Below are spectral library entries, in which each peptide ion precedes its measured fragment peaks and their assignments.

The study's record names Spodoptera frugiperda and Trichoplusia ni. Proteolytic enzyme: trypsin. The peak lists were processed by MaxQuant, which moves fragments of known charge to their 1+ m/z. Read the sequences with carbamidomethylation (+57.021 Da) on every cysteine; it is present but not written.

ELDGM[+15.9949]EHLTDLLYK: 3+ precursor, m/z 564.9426
120.081 38
129.102 5 y_1-H2O
136.076 12 imm Y
143.118 3
147.113 13 y_1
175.119 4
178.237 11
185.092 5
191.117 4
197.129 54
205.097 14
213.087 4
215.140 23 a_2
217.134 100
225.124 14 b_2-H2O
230.112 3
245.128 53
263.103 4
270.109 4
274.032 4
288.204 3
302.150 40
310.177 15 y_2
320.125 5
342.142 4
352.164 4
360.153 4
417.176 28
421.229 28
423.261 3 y_3
449.217 5
450.223 9
467.192 66
477.177 6
501.786 8 y_8++
519.228 4
536.252 19
536.345 10 y_4
665.363 11
671.847 4
693.856 12
694.351 13
699.280 3
716.367 3
716.845 3 y_12-H2O++
752.423 4 y_6
769.417 4
770.428 8
828.928 4
844.291 3
898.324 4
913.407 3
915.353 13
983.400 5
1002.580 3
1027.521 3
1028.439 9
1077.518 5
1128.440 4
1130.615 18
1141.516 8
1271.670 7 y_11-CH4SO
1335.662 42 y_11
1450.688 58 y_12
ID confidence: very strong, 99%

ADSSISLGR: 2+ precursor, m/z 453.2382
141.066 20
147.076 3 internal SS-CO
157.061 3 internal SS-H2O
158.093 2 y_1-NH3
159.077 18 a_2
173.129 4 internal SI-CO
175.072 5 internal SS
175.119 7 y_1
187.072 30 b_2
201.123 4 internal SI
203.066 2 internal DS
215.115 4 y_2-NH3
232.141 10 y_2
244.093 2
244.130 2
254.077 2
256.093 7 b_3-H2O
270.145 5
272.088 4
273.175 2 y_5++
274.103 5 b_3
297.118 3
307.104 3
307.684 2 y_6-H2O++
315.130 5
325.115 13
328.199 3 y_3-NH3
343.125 12 b_4-H2O
345.225 12 y_3
351.201 3 y_7-H2O++
357.178 2
361.137 2 b_4
375.186 2 internal SSIS
408.714 2 y_8-H2O++
415.229 4 y_4-NH3
428.215 2
432.257 100 y_4
545.341 55 y_5
614.360 3 y_6-H2O
632.373 43 y_6
642.356 1
683.380 5
701.397 4 y_7-H2O
702.386 2 y_7-NH3
719.406 73 y_7
816.419 4 y_8-H2O
834.432 17 y_8
ID confidence: very strong, 99%

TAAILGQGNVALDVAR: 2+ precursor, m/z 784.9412
120.081 1
124.729 1
124.980 1
129.102 4
145.098 2 a_2
147.413 8
157.134 2 internal AI-CO
171.113 2 internal LG
172.072 2 internal GN
173.092 16 b_2
175.118 7 y_1
185.128 3 internal AI
243.108 4 internal GQG
244.129 42 b_3
253.324 2
268.168 2
286.178 2
291.292 2
300.129 7 internal QGN
329.219 10 a_4
329.733 2
339.204 4 b_4-H2O
345.226 8 y_3
357.213 17 b_4
360.201 2
402.026 2
460.251 3 y_4
502.273 4
615.364 3
644.378 9 y_6
714.427 9
743.432 3 y_7
829.452 15
857.473 6 y_8
914.509 34 y_9
1025.549 3 y_10-NH3
1042.568 14 y_10
1056.582 3
1082.565 3 y_11-NH3
1099.587 100 y_11
1171.614 18
1212.670 64 y_12
ID confidence: very strong, 99%

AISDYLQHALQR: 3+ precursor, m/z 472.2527
120.081 3
124.413 1
129.102 4
129.159 2
130.087 2
136.076 51 imm Y
139.079 2
147.044 2
147.113 2
157.134 100 a_2
175.072 2 internal SD-CO
175.120 14 y_1
185.128 15 b_2
187.143 3
188.135 2
196.300 2
203.066 7 internal SD
242.150 4 internal LQ
249.160 7 internal YL-CO
277.157 2 internal YL
279.098 2 internal DY
303.178 10 y_2
312.685 7 y_5++
340.149 2
366.130 36 internal SDY
368.202 9 y_6-NH3++
376.715 4 y_6++
392.187 2
405.218 3
416.260 17 y_3
428.268 2
450.245 3 internal LQHA
479.215 9 internal ISDY
487.301 38 y_4
489.297 3
516.030 2
546.328 2
575.331 3
607.324 2
607.805 3
608.833 2
624.358 87 y_5
639.717 2
658.408 5
716.341 4
731.406 4
735.395 14 y_6-NH3
744.333 3
752.417 72 y_6
815.374 3
830.474 3
865.498 43 y_7
928.474 2
1028.564 37 y_8
1143.593 20 y_9
1230.624 82 y_10
ID confidence: very strong, 99%